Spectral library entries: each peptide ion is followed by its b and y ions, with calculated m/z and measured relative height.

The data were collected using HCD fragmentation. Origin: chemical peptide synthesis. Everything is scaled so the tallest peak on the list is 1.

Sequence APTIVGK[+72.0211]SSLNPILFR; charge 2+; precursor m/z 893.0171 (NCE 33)
[
169.097(0.217) (b2)
175.119(0.534) (y1)
270.145(0.247) (b3)
383.229(0.216) (b4)
482.297(0.083) (b5)
645.408(0.202) (y5)
872.535(0.102) (y7)
959.567(0.239) (y8)
1046.599(0.368) (y9)
1246.715(0.110) (y10)
1303.737(1.000) (y11)
1402.805(0.356) (y12)
]

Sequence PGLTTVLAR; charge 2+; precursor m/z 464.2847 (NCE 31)
[
155.081(1.000) (b2)
175.119(0.675) (y1)
246.156(0.271) (y2)
268.166(0.168) (b3)
280.182(0.078) (y5 2+)
359.240(0.226) (y3)
369.213(0.114) (b4)
458.309(0.083) (y4)
559.356(0.626) (y5)
660.404(0.823) (y6)
682.413(0.141) (b7)
773.488(0.292) (y7)
830.509(0.979) (y8)
]

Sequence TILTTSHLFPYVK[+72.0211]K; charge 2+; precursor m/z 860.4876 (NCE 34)
[
147.113(0.558) (y1)
215.139(1.000) (b2)
328.223(0.169) (b3)
347.229(0.939) (y2)
446.297(0.229) (y3)
552.316(0.085) (y8 2+)
609.361(0.085) (y4)
696.880(0.157) (y11 2+)
706.413(0.807) (y5)
753.422(0.162) (y12 2+)
754.409(0.137) (b7)
853.482(0.408) (y6)
867.493(0.327) (b8)
966.566(0.257) (y7)
1014.562(0.540) (b9)
1103.625(0.127) (y8)
1190.657(0.180) (y9)
1274.678(0.181) (b11)
1291.704(0.107) (y10)
1373.746(0.139) (b12)
1392.752(0.227) (y11)
1505.836(0.115) (y12)
]

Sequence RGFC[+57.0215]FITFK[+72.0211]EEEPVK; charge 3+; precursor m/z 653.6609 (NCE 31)
[
147.113(0.782) (y1)
246.181(0.071) (y2)
334.652(0.030) (b5 2+)
343.234(0.965) (y3)
465.743(0.191) (y7 2+)
472.277(0.270) (y4)
515.252(0.057) (b8 2+)
539.277(0.181) (y8 2+)
589.801(0.115) (y9 2+)
719.877(0.046) (y11 2+)
730.362(1.000) (y6)
799.892(0.208) (y12 2+)
906.935(0.053) (b14 2+)
930.478(0.765) (y7)
1077.546(0.502) (y8)
1178.594(0.479) (y9)
1229.614(0.027) (b9)
1358.656(0.114) (b10)
]

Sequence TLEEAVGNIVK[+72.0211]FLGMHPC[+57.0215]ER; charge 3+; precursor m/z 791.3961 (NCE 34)
[
175.119(0.539) (y1)
215.139(1.000) (b2)
304.162(0.108) (y2)
344.182(0.233) (b3)
473.224(0.091) (b4)
544.261(0.105) (b5)
886.366(0.099) (y7)
]